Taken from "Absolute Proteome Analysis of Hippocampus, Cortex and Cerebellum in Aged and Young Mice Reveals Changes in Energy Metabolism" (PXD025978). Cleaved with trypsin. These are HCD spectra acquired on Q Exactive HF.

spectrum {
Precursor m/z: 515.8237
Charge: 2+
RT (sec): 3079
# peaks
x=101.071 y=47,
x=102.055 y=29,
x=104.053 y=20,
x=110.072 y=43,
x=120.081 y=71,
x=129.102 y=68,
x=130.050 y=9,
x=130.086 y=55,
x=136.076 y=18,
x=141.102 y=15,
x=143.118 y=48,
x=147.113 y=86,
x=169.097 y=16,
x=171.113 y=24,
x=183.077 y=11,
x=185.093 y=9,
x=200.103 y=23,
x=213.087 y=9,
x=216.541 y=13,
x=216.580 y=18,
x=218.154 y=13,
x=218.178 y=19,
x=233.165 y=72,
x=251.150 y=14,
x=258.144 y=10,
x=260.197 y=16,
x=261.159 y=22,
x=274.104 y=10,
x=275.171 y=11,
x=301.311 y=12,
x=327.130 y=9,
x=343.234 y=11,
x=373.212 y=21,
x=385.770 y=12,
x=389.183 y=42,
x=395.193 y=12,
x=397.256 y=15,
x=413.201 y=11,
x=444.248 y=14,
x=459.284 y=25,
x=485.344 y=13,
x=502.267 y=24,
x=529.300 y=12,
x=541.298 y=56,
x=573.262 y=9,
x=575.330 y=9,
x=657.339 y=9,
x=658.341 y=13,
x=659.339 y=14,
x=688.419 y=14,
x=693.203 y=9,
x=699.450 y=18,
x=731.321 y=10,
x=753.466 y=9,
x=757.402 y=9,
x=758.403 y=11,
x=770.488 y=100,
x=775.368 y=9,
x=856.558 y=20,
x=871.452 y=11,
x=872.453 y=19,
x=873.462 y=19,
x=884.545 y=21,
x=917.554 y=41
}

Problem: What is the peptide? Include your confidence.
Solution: LFASRLPVK
Posterior probability: 99%

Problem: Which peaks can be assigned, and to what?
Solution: 147.11 = y1, 343.23 = y3, 699.45 = y6, 770.49 = y7, 917.55 = y8, 459.28 = y8^2, 261.16 = b2, 575.33 = b5, 688.42 = b6, 129.10 = y1-H2O, 130.09 = y1-NH3, 753.47 = y7-NH3, 233.17 = a2, 120.08 = F immonium